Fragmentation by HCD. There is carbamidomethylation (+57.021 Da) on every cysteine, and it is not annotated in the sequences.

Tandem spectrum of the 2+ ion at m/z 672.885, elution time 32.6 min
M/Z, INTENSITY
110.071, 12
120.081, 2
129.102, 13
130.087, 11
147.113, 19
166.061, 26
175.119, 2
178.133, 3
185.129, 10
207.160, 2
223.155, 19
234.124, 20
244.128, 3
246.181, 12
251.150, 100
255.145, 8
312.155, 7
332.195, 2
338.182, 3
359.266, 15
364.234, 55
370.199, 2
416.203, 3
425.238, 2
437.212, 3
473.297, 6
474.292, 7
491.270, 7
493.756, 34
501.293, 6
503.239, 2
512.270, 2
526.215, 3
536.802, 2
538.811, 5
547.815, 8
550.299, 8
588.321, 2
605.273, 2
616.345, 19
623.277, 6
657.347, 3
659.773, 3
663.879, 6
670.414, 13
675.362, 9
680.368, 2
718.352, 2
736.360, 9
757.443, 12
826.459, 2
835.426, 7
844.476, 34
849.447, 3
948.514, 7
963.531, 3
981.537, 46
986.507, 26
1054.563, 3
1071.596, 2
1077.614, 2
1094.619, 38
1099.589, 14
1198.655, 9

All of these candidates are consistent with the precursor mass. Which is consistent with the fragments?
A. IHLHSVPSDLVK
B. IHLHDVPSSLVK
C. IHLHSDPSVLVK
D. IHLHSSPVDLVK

Final answer: D, IHLHSSPVDLVK.

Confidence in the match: very high
Peak annotations:
ion	m/z
Imm-H	110.071
y1-H2O	129.102
y1-NH3	130.087
y1	147.113
a2	223.155
y2	246.181
b2	251.150
PVD internal	312.155
b6^2+	338.182
y3	359.266
b3	364.234
PVDL internal	425.238
a4	473.297
y4	474.292
y9^2+	491.270
b9^2+	493.756
b4	501.293
y10-H2O^2+	538.811
y10^2+	547.815
b10^2+	550.299
b5	588.321
y11^2+	616.345
b6-H2O	657.347
precursor-H2O^2+	663.879
y6	670.414
b6	675.362
y7	757.443
y8-H2O	826.459
y8	844.476
y9-H2O	963.531
y9	981.537
b9	986.507
a10	1071.596
y10	1094.619
b10	1099.589
b11	1198.655